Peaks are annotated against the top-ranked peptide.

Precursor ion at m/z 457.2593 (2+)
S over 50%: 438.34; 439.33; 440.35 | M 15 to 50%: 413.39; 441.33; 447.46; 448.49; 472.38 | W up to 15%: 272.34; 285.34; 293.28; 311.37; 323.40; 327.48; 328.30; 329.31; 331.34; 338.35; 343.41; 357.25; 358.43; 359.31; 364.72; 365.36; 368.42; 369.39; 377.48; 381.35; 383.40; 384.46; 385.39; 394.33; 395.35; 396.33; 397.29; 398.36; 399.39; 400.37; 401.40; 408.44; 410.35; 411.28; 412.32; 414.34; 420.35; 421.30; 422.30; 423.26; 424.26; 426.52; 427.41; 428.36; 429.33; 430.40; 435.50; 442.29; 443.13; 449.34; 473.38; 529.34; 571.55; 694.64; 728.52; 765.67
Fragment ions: 385.39 (y3), 448.49 (precursor-H2O 2+), 529.34 (b6)
Candidates:
#1 ASLAADIPR | weak
#2 GGVDVTLPR | very weak
Observed mass: 912.504 Da

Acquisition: Biological source: Homo sapiens. Sample conditions: material: carotid atherosclerotic plaque tissue; clinical group: carotid atherosclerosis; method: SDS-PAGE in-gel tryptic digest, label-free LC-MS/MS; fraction: gel band 18. The digesting enzyme was trypsin. Dissociation method: CID. Low-resolution MS/MS; allow 0.5 m/z on fragment masses.